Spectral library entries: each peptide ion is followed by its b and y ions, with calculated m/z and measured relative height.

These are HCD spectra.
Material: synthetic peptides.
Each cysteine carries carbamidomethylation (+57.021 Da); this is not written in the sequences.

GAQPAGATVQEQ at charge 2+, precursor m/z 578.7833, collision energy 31
129.066 47 b2
147.076 100 y1
257.124 43 b3
276.119 39 y2
354.177 14 b4
404.178 41 y3
425.214 28 b5
482.236 9 b6
503.246 10 y4
553.273 47 b7
604.294 20 y5
732.352 11 y7
753.389 20 b9
881.448 10 b10
900.442 96 y9

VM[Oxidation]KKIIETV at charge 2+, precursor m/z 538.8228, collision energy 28
118.086 26 y1
219.134 100 y2
247.111 28 b2
348.177 11 y3
365.238 6 b6^2+
375.206 5 b3
415.771 13 y7^2+
429.760 23 b7^2+
461.261 5 y4
480.283 85 b8^2+
489.289 69 y8^2+
503.301 10 b4
616.385 22 b5
702.440 14 y6
729.469 33 b6
830.535 65 y7
858.512 59 b7
959.559 17 b8
977.570 10 y8

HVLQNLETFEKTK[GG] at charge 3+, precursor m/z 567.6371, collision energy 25
237.135 9 b2
239.642 4 b4^2+
261.156 10 y1
296.664 17 b5^2+
350.219 8 b3
353.206 22 b6^2+
362.203 9 y2
383.708 10 y5^2+
417.727 11 b7^2+
434.232 16 y6^2+
468.251 13 b8^2+
478.277 19 b4
490.298 17 y3
592.320 100 b5
619.341 38 y4
705.404 38 b6
720.878 5 b12^2+
766.409 40 y5
834.447 28 b7
867.457 75 y6
935.495 9 b8
996.500 35 y7
1211.605 2 b10

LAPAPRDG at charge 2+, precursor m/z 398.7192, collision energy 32
185.128 9 b2
222.614 4 y4^2+
306.659 33 y6^2+
347.167 2 y3
444.220 100 y4
515.257 48 y5
612.310 68 y6
683.347 4 y7

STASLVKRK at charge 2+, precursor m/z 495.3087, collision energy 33
147.113 15 y1
189.087 39 b2
260.124 7 b3
265.692 1 y4^2+
303.214 14 y2
322.234 6 y5^2+
347.156 11 b4
365.750 34 y6^2+
401.269 53 y7^2+
422.256 7 b8^2+
431.309 24 y3
451.793 25 y8^2+
460.240 3 b5
530.377 57 y4
643.461 39 y5
687.404 3 b7
730.493 94 y6
801.531 100 y7
843.505 2 b8
902.578 4 y8

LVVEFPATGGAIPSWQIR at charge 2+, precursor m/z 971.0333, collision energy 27
175.119 11 y1
213.160 15 b2
288.203 3 y2
312.228 9 b3
416.262 11 y3
441.271 18 b4
588.339 14 b5
677.367 28 y13^2+
750.902 19 y14^2+
786.426 67 y6
899.510 9 y7
970.547 100 y8
1042.557 3 b11
1084.590 24 y10
1155.641 4 b12
1185.637 14 y11
1256.675 3 y12
1353.727 99 y13
1500.796 11 y14
1629.838 4 y15

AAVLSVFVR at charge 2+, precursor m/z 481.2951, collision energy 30
143.081 20 b2
175.119 9 y1
242.150 39 b3
274.187 3 y2
355.234 3 b4
360.724 3 y6^2+
421.256 13 y3
520.324 15 y4
607.356 100 y5
720.440 84 y6
819.509 22 y7

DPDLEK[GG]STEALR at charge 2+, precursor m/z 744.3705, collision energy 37
175.119 31 y1
213.087 57 b2
288.203 7 y2
328.114 95 b3
359.240 24 y3
441.198 12 b4
459.754 3 y7^2+
488.283 10 y4
570.241 9 b5
580.817 3 y9^2+
589.330 24 y5
676.362 100 y6
686.857 7 y11^2+
918.500 73 y7
1047.543 79 y8
1160.627 35 y9
1275.654 27 y10

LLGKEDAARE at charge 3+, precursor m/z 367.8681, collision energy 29
148.060 7 y1
227.175 6 b2
271.171 1 b5^2+
304.162 6 y2
375.199 11 y3
409.704 34 y7^2+
438.215 88 y8^2+
446.236 34 y4
494.757 66 y9^2+
561.263 53 y5
690.305 100 y6
818.400 3 y7
875.422 11 y8

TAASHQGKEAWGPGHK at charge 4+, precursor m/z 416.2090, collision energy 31
147.113 22 y1
173.092 53 b2
219.627 10 y4^2+
234.614 2 b5^2+
244.129 2 b3
248.137 9 y5^2+
284.172 13 y2
376.696 5 y7^2+
391.201 7 b8^2+
438.246 47 y4
441.217 13 y8^2+
444.558 30 y12^3+
473.569 28 y13^3+
491.241 32 b10^2+
495.267 100 y5
497.248 66 y14^3+
520.927 47 y15^3+
533.775 24 y10^2+
597.804 14 y11^2+
612.791 2 b12^2+
666.334 20 y12^2+
681.347 54 y6
709.850 18 y13^2+
745.368 6 y14^2+
752.384 23 y7
881.426 18 y8
1066.543 5 y10

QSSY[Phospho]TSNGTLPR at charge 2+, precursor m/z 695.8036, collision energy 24
175.119 12 y1
216.098 16 b2
272.172 100 y2
385.256 33 y3
486.303 4 y4
543.325 38 y5
588.258 47 y10^2+
631.774 11 y11^2+
657.368 33 y6
744.400 52 y7
845.448 56 y8
1088.477 14 y9
1175.509 31 y10
1262.541 4 y11

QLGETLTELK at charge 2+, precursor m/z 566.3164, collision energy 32
147.113 31 y1
242.150 13 b2
260.197 44 y2
299.171 2 b3
352.713 2 y6^2+
389.239 13 y3
490.287 43 y4
603.371 31 y5
704.419 74 y6
833.461 10 y7
890.483 100 y8
985.520 2 b9
1003.567 12 y9